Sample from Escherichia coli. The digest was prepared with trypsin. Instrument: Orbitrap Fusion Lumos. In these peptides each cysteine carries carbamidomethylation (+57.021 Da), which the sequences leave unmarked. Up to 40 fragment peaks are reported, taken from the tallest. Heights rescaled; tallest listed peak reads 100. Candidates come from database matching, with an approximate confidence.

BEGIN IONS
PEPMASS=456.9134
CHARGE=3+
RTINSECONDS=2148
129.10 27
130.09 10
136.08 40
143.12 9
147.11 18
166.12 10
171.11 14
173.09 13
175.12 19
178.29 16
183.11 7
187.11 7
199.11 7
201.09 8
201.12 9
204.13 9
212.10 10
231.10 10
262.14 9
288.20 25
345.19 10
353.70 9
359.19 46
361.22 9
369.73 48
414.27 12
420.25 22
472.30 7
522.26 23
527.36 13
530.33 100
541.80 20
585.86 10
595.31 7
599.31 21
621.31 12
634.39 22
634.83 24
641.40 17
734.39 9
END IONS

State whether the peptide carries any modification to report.
No reportable modification.

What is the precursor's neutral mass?
The expression (m/z − 1.00728) × 3 evaluates to 1367.718 Da.

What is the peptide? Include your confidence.
1. LQHQNLLYPDK: confident

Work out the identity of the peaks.
129.10 y1-H2O, 130.09 y1-NH3, 136.08 Y immonium, 147.11 y1, 262.14 y2, 359.19 y3, 522.26 y4, 621.31 b5, 734.39 b6